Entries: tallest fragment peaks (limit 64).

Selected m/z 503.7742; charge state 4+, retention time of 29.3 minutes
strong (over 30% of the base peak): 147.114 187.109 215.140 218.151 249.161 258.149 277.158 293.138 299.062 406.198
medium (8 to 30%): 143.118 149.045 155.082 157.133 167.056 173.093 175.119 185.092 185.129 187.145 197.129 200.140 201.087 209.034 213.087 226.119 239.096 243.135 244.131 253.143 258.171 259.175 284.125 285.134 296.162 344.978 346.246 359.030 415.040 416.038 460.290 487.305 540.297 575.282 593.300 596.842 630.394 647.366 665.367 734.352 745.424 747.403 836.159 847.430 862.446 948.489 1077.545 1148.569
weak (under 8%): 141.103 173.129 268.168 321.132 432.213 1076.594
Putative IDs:
1. YLELAETLYRVEADKAK, probability 99%
Calculated monoisotopic mass: 2011.0626 Da
Error: +2.5 ppm
Matched intensity: 33%
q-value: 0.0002
From protein: HTH HARE-type domain-containing protein (NITMOv2_0042, A0A0K2G697)
Protein positions: 42-58
Organism: Nitrospira moscoviensis
Neutral mass: 2011.068 Da
Residues whose order the peaks leave open: Y1-L2, A5-E6, Y9-D14
Fragment annotation:
249.161	a2
258.149	y5-NH3++
218.151	y2
147.114	y1
406.198	b3
277.158	b2
540.297	y9++
346.246	y3
647.366	y11++
200.140	y2-H2O
596.842	y10++
747.403	y13++

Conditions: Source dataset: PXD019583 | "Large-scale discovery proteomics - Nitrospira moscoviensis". The sample under study is from Nitrospira moscoviensis. Experimental condition: strain: M-1; genome: NZ_CP011801.1; material: cells; medium: NOB mineral salts medium with nitrite; setting: membrane bioreactor, steady state; extract: membrane protein fraction (DDM solubilised). The protease used was trypsin. Instrument | Q Exactive.